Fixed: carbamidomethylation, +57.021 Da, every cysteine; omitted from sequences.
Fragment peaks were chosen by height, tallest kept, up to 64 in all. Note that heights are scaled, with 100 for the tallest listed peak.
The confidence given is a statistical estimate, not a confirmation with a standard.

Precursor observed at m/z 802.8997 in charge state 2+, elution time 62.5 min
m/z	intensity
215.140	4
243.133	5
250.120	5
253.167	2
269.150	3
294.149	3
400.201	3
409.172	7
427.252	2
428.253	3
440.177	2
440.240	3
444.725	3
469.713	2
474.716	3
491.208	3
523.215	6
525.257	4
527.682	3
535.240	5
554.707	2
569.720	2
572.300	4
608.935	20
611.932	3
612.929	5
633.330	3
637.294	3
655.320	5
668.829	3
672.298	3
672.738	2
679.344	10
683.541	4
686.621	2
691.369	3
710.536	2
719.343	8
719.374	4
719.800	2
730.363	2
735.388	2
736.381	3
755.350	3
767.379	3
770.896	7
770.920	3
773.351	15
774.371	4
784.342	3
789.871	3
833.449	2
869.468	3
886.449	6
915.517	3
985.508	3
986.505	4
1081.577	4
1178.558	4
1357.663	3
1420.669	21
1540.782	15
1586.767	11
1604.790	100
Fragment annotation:
y2+: 294.15
y3+: 409.17
y4+: 523.22
y6+: 773.35
y7+: 886.45
y8++: 525.26
y9+: 1178.56
y11+: 1420.67
y12++: 767.38
b4+: 427.25
b6+: 719.37
y5-CH4SO+: 572.30
y6-H2O+: 755.35
y8-CH4SO+: 985.51
precursor-CH4SO++: 770.90
precursor+: 1604.79
internal IEEY: 535.24
Likeliest peptide: AIIEEYLHLNDM[Oxidation]K
Chance of being right: 99%
Calculated mass: 1603.7916 Da | From protein: Eukaryotic translation initiation factor 4 gamma 1 (EIF4G1, F1MX04) | Taxon: Bos taurus | Precursor neutral mass: 1603.785 Da

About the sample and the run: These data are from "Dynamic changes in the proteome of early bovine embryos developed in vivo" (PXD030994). The sample originates from Bos taurus. The peptides result from digestion with trypsin. Which instrument? timsTOF Pro.